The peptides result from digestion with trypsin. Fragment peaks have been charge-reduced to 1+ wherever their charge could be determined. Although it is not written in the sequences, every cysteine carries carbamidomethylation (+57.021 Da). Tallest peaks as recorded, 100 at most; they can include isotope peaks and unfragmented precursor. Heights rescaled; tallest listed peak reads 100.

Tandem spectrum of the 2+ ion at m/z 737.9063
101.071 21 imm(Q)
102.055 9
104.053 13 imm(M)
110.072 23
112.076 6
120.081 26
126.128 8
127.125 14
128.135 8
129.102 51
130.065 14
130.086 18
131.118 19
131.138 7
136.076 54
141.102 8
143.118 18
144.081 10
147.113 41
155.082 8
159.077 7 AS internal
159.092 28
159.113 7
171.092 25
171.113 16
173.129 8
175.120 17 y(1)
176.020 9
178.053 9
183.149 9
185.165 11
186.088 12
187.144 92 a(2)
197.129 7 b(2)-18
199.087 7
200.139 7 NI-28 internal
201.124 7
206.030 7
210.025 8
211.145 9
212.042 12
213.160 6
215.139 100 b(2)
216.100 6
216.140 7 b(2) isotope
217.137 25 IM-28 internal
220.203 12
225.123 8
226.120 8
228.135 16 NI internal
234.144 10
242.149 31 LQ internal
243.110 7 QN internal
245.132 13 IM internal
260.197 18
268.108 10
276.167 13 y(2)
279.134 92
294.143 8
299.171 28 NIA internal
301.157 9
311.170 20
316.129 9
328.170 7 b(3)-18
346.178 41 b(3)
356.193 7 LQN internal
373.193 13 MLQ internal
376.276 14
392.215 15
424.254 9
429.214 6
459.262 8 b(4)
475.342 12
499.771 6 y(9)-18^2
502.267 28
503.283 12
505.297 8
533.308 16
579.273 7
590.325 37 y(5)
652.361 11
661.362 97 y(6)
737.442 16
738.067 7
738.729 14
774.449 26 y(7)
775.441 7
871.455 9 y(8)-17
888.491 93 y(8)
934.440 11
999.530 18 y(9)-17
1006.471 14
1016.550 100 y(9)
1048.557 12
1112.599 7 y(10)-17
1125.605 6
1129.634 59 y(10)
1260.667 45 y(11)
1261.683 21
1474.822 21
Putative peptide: TIMLQNIASNITR [99%]
PTMs: none; Matched intensity: 49%; Backbone bonds with an ion: 9 of 12; Order not fixed by the main ion series: T1-I2, S9-I11